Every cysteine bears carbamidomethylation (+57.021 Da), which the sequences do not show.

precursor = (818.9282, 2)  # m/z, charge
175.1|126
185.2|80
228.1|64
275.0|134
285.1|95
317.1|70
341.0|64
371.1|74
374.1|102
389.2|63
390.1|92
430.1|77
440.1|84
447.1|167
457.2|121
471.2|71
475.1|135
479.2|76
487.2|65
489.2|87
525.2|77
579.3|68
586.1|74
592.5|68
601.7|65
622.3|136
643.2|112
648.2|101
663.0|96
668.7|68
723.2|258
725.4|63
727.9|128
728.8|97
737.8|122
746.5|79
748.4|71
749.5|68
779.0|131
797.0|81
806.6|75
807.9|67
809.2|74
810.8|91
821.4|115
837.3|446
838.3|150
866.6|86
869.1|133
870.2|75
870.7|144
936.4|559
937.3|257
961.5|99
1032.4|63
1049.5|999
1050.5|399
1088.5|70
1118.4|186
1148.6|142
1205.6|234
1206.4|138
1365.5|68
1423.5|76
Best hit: LTGCGVIVNTSFNVR
Match confidence: 0.99
Calculated monoisotopic mass: 1635.8403 Da
Bonds covered: 9 of 14
Protein match: Carbamoyltransferase (Tery_1703, Q114V6)
Protein's organism: Trichodesmium erythraeum
Precursor neutral mass: 1635.842 Da
Order not fixed by the main ion series: L1-G3, S11-V14
Fragment matches: 175.1 (y1) | 371.1 (y3-NH3) | 471.2 (b5-H2O) | 489.2 (b5) | 525.2 (y9^2) | 622.3 (y5) | 723.2 (y6) | 810.8 (precursor-NH3^2) | 837.3 (y7) | 838.3 (y7 iso1) | 936.4 (y8) | 937.3 (y8 iso1) | 1032.4 (y9-NH3) | 1049.5 (y9) | 1050.5 (y9 iso1) | 1148.6 (y10) | 1205.6 (y11) | 1206.4 (y11 iso1) | 1365.5 (y12)

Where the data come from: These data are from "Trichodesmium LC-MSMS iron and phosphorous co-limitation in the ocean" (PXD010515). Sample from Trichodesmium erythraeum IMS101. Sample conditions: strain: IMS101. Proteins were proteolysed with trypsin. Instrument of acquisition: Orbitrap Fusion. Fragment tolerance: 0.5 m/z.